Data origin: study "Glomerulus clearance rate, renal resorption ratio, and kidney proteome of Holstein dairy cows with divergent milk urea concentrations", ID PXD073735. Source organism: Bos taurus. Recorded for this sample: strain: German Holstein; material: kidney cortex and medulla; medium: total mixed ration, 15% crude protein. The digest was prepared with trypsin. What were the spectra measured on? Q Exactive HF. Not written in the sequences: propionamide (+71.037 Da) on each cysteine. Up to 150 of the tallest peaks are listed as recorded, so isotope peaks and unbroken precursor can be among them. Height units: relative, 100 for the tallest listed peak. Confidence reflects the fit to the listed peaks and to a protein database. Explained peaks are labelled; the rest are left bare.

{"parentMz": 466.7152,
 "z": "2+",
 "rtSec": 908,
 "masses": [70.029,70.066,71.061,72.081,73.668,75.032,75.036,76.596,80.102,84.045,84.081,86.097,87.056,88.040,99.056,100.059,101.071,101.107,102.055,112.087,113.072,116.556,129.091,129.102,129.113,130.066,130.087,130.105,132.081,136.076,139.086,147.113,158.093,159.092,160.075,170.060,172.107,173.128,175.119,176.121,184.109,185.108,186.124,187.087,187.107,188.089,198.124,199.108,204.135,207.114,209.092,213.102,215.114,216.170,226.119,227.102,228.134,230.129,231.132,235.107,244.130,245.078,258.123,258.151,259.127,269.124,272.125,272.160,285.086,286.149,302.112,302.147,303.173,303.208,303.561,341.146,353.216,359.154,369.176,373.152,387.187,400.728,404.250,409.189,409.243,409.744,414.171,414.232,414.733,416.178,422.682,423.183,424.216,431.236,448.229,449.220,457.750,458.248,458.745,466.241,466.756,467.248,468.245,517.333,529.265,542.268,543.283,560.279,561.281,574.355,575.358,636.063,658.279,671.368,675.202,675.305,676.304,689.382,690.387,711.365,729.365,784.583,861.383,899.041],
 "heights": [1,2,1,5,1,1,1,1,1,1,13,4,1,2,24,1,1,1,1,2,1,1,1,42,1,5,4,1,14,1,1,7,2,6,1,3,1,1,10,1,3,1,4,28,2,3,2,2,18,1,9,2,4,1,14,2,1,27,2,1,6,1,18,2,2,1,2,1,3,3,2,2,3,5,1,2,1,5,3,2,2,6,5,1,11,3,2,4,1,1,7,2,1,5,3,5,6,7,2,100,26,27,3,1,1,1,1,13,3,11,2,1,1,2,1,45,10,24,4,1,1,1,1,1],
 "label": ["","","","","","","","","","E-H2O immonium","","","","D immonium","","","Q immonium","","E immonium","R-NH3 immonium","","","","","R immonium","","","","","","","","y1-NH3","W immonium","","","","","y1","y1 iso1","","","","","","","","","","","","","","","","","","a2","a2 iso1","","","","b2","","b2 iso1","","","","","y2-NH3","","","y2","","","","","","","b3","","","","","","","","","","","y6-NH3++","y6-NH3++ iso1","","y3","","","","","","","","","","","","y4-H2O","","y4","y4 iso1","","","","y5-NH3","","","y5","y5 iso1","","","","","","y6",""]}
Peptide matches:
* AWDEQQR (confidence 99%)
Molecular formula: C39H57N13O14
Precursor error: +1.1 ppm
Matched intensity: 24%
Cleavages seen: 6 of 6
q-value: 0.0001
Protein: Pyridine nucleotide-disulfide oxidoreductase domain-containing protein 2 (PYROXD2, Q3MHH6)
Neutral mass: 931.416 Da
Probable second peptide in the scan: DKDGLTVGK, charge 2, m/z 466.76; its peaks: 147.11 [y1], 204.14 [y2], 244.13 [b2], 359.15 [b3], 404.25 [y4], 416.18 [b4], 517.33 [y5], 529.27 [b5], 574.36 [y6], 689.38 [y7]